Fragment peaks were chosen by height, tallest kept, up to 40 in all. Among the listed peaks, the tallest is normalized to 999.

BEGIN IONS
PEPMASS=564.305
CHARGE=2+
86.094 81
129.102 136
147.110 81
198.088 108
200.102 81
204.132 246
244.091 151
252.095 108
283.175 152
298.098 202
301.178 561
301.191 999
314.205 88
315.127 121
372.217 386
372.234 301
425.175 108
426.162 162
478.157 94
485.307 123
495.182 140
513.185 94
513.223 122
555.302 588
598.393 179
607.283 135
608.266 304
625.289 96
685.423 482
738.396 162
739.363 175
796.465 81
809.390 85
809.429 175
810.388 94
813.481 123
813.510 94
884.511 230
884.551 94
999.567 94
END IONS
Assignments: 86.094 is immonium L/I | 129.102 is y1-H2O+ | 200.102 is internal AQ | 204.132 is y2+ | 244.091 is b2+ | 283.175 is y3-H2O+ | 298.098 is b3-NH3+ | 301.191 is y3+ | 314.205 is internal SLL | 315.127 is b3+ | 372.217 is y4+ | 425.175 is b4-H2O+ | 426.162 is b4-NH3+ | 485.307 is y5+ | 513.185 is b5-NH3+ | 555.302 is p-H2O++ | 598.393 is y6+ | 625.289 is b6-H2O+ | 685.423 is y7+ | 739.363 is b7-NH3+ | 796.465 is y8-NH3+ | 809.429 is b8-H2O+ | 810.388 is b8-NH3+ | 813.481 is y8+ | 884.511 is y9+
Peptide matches: {"QDAQSLLAPGK": "very high, 99%"}
Modified residues: none
Elemental formula: C48H82N14O17
Monoisotopic mass: 1126.5982 Da
Intensity explained: 68%
Backbone bonds with an ion: 8 of 10
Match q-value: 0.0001
Protein match: Alpha-aminoadipic semialdehyde synthase, mitochondrial (AASS, Q9UDR5)
Taxon: Homo sapiens
Precursor neutral mass: 1126.595 Da
Order taken from the database: Q1-D2, G10-K11

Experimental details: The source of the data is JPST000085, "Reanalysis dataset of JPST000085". Organism(s): Homo sapiens. Recorded for this sample: strain: 585A1 induced pluripotent stem cell line; material: cells. Proteins were digested with trypsin. Instrument = TripleTOF 5600.